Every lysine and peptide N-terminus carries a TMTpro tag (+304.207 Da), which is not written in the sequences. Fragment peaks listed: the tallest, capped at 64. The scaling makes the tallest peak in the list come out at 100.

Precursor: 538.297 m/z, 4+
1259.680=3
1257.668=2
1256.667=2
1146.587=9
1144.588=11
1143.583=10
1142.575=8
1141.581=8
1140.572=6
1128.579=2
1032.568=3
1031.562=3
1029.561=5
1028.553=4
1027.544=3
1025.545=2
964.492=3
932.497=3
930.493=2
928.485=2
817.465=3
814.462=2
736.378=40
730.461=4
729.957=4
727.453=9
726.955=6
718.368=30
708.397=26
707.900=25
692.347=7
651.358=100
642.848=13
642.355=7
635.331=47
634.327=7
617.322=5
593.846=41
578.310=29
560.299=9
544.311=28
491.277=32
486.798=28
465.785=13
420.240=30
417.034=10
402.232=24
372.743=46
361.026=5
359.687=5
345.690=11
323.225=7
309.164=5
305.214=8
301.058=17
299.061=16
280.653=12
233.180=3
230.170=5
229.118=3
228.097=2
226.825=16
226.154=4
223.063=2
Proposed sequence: DASGTIN(deam)VDIDHKR (very high)
Formula: C79[13C]14H154N22[15N]4O31
Intensity explained: 67%
Bonds covered: 10 of 13
Precursor neutral mass: 2149.159 Da
Order not shown by the fragments: I10-D11, H12-R14
Marked peaks: 229.118 internal IN(deam), 305.214 tag ion, 372.743 y3^2+, 420.240 b1, 486.798 y5^2+, 491.277 b2, 544.311 y6^2+, 560.299 b3-H2O, 578.310 b3, 593.846 y7^2+, 617.322 b4-H2O, 635.331 b4, 642.355 y8-H2O^2+, 642.848 y8-NH3^2+, 651.358 y8^2+, 707.900 y9^2+, 708.397 y9^2+ 13C, 718.368 b5-H2O, 727.453 y3-NH3, 736.378 b5, 964.492 b7

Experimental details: The protease here was trypsin. Spectra were acquired on Orbitrap Fusion Lumos.